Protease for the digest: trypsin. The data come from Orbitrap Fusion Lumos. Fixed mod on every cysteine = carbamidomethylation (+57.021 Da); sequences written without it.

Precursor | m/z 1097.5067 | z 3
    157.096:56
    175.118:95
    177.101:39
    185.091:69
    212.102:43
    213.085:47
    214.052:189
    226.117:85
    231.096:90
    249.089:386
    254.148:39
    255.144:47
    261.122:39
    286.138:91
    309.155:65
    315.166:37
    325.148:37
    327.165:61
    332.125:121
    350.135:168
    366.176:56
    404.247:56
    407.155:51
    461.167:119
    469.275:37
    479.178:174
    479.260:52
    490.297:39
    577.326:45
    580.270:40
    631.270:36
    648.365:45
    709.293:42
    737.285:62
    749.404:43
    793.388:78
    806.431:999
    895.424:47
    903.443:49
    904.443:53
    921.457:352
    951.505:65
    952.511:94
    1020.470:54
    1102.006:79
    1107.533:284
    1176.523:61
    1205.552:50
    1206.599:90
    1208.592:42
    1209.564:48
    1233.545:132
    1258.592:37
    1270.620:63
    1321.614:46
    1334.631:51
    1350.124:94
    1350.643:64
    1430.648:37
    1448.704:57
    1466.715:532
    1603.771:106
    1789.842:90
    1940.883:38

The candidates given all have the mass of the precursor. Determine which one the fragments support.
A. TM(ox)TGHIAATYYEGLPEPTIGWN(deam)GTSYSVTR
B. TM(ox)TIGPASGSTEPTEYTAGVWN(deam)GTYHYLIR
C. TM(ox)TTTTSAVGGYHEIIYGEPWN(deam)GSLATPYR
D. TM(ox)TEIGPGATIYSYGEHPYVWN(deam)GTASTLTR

Choose D, TM(ox)TEIGPGATIYSYGEHPYVWN(deam)GTASTLTR. The number of matched b and y ions is 4 for A, 5 for B, 4 for C and 20 for D.

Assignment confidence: near certain
Peak labels: 806.431 (y(8)), 1466.715 (y(13)), 249.089 (b(2)), 921.457 (y(9)), 1107.533 (y(10)), 479.178 (b(4)), 350.135 (b(3)), 332.125 (b(3)-H2O), 461.167 (b(4)-H2O), 1603.771 (y(14)), 175.118 (y(1)), 1350.124 (y(25) 2+), 286.138 (b(3)-CH4SO), 1789.842 (y(16)), 231.096 (TE internal), 1206.599 (y(11)), 226.117 (PGA internal), 1102.006 (y(19) 2+), 793.388 (y(14)-H2O 2+), 185.091 (b(2)-CH4SO), 327.165 (PGAT internal), 1176.523 (b(21)-H2O 2+), 1448.704 (y(13)-H2O), 1020.470 (y(18) 2+), 904.443 (y(9)-H2O iso1), 903.443 (y(9)-H2O), 895.424 (y(16) 2+), 213.085 (TE-H2O internal), 1321.614 (y(24) 2+), 648.365 (y(6)), 577.326 (y(5)), 749.404 (y(7)), 212.102 (GPG internal), 261.122 (PY internal), 490.297 (y(4)), 631.270 (b(6)-H2O)